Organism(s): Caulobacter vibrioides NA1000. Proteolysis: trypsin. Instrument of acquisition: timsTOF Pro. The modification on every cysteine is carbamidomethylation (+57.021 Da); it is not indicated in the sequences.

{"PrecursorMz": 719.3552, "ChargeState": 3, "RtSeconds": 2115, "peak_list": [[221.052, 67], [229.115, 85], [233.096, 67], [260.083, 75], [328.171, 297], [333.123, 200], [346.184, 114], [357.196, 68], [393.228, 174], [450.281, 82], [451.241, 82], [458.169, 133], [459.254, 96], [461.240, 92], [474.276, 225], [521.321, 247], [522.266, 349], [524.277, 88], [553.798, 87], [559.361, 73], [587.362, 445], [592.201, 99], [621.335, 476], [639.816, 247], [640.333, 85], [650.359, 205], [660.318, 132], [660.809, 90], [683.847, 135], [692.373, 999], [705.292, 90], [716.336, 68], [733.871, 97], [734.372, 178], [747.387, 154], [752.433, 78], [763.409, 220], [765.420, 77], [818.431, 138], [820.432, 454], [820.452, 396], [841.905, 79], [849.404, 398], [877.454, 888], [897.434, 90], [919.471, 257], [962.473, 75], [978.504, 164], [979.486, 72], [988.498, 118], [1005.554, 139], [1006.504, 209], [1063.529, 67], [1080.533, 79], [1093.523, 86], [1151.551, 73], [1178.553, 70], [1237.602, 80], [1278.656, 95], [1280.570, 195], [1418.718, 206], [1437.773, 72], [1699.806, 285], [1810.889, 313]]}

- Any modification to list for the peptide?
  Modifications to report: none.

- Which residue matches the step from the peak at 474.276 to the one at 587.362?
  The residue mass of leucine or isoleucine (L/I) is 113.084, which matches the gap of 113.086.

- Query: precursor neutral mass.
  M = (m/z − 1.00728) × 3 = 2155.044 Da.

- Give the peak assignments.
  y3: 393.23
y4: 522.27
y5: 621.34
y6: 692.37
y7: 763.41
y8: 820.43
y9: 877.45
y10: 978.50
y11: 1093.52
y13: 1237.60
y17(2+): 841.91
b4: 474.28
b5: 587.36
b6: 747.39
b7: 818.43
b8: 919.47
b9: 1006.50
b10: 1063.53
b11: 1178.55
y14-H2O(2+): 660.81
b8-H2O(2+): 451.24
b9-H2O: 988.50
a5: 559.36
int MT: 233.10
int CAT: 333.12

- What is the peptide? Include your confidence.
  - KMTIICATSGDTGGAAVEAFR [99%]